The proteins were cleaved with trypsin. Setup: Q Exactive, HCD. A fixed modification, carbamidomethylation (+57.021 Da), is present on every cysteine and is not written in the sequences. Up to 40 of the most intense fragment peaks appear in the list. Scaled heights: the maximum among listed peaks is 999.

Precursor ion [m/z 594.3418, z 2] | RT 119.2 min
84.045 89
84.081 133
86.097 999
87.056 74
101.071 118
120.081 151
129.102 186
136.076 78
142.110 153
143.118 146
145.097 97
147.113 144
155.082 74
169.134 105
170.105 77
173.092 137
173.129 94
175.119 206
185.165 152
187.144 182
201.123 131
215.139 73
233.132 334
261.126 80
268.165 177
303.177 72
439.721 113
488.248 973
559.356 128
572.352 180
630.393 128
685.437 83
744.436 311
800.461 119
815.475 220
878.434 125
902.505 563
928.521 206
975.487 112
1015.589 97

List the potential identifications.
ATISANASAIIR
Estimated confidence: high, 99%
Competing matches: none

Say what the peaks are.
175.12 -> y1, 559.36 -> y5, 630.39 -> y6, 744.44 -> y7, 815.48 -> y8, 902.51 -> y9, 1015.59 -> y10, 173.09 -> b2, 155.08 -> b2-H2O, 268.17 -> b3-H2O, 145.10 -> a2, 173.13 -> int. IS-CO, 187.14 -> int. TI-CO, 201.12 -> int. IS, 215.14 -> int. TI, 86.10 -> immonium L/I, 87.06 -> immonium N